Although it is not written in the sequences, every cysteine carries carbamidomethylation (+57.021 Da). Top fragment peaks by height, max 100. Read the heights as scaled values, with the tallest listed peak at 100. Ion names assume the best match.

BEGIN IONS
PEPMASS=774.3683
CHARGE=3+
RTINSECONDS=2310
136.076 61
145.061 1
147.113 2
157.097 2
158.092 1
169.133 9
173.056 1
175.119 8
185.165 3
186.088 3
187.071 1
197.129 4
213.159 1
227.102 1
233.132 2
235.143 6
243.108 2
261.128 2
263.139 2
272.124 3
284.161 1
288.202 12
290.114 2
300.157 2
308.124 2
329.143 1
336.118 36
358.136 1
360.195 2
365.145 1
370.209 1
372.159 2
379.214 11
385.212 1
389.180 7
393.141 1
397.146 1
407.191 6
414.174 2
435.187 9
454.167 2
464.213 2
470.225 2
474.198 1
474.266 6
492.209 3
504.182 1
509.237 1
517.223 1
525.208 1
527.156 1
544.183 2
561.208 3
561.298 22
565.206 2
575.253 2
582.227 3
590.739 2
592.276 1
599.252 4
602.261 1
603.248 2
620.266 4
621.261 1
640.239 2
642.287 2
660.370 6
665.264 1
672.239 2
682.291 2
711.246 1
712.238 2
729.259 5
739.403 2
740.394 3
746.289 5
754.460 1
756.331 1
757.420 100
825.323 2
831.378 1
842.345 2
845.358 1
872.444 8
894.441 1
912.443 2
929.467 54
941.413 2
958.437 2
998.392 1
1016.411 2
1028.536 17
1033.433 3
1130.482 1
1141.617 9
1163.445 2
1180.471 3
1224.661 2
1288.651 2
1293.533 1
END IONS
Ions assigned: 175.119: y1 +R, 288.202: y2 +I, 474.266: y4 +GE, 561.298: y5 +S, 660.370: y6 +V, 757.420: y7 +P, 379.214: y7++, 872.444: y8 +D, 929.467: y9 +G, 1028.536: y10 +V, 1141.617: y11 +L, 1288.651: y12 +M(ox), 173.056: b2 +GD, 336.118: b3 +Y, 435.187: b4 +V, 492.209: b5 +G, 620.266: b6 +Q, 1033.433: b10, 1180.471: b11 +M(ox), 158.092: y1-NH3, 739.403: y7-H2O, 740.394: y7-NH3, 370.209: y7-H2O++, 912.443: y9-NH3, 1224.661: y12-CH4SO, 474.198: b5-H2O, 602.261: b6-H2O, 1016.411: b10-NH3, 1163.445: b11-NH3, 145.061: a2, 308.124: a3, 407.191: a4, 464.213: a5, 157.097: int VG, 169.133: int PV-CO, 185.165: int LV-CO, 186.088: int GQ, 187.071: int GE, 197.129: int PV, 213.159: int LV, 233.132: int M(ox)L-CO, 235.143: int YV-CO, 243.108: int NQ, 261.128: int M(ox)L, 263.139: int YV, 272.124: int VGD, 284.161: int PVS, 300.157: int GEI, 360.195: int M(ox)LV, 414.174: int QGNN, 470.225: int PVSGE, 136.076: imm(Y)
Best hit: GDYVGQGNNQM(ox)LVGDPVSGEIR
Confidence: 99%
Calculated mass: 2320.0754 Da; Precursor mass error: +3.3 ppm; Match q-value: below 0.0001; Precursor neutral mass: 2320.083 Da; Order taken from the database: G1-D2, G7-Q10, G19-E20

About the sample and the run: For digestion, trypsin was used. Fragmentation by HCD; spectra measured on Q Exactive.